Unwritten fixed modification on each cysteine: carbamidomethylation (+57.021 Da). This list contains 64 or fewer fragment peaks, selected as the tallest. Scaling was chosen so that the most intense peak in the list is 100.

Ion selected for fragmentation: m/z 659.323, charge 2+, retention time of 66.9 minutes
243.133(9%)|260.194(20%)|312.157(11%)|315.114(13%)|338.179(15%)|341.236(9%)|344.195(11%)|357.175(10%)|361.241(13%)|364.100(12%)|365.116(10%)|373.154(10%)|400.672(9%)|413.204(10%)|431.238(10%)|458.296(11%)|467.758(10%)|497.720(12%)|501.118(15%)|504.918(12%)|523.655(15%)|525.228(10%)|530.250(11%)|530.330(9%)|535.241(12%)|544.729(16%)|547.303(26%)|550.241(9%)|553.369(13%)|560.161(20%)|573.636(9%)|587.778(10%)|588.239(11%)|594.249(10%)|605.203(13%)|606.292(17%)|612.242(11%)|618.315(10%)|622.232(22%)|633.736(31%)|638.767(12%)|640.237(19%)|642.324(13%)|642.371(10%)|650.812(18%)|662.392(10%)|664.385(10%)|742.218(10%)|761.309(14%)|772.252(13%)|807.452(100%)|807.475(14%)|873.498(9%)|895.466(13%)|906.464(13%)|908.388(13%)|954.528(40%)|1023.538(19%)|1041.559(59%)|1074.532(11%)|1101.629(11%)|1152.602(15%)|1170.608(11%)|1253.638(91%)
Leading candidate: M[Oxidation]ESFFLGETLK 0.99
Intensity explained: 29%; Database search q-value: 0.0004
Fragment matches: {"y2": 260.194, "y3": 361.241, "y5": 547.303, "b5-CH4SO": 594.249, "b5-H2O": 640.237, "y6-H2O": 642.371, "y7": 807.452, "y8": 954.528, "y9-H2O": 1023.538, "y9": 1041.559}

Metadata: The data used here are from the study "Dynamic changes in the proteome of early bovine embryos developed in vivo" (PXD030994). The biological material was derived from Bos taurus. Cleaved with trypsin. Measurements were performed with timsTOF Pro as the instrument.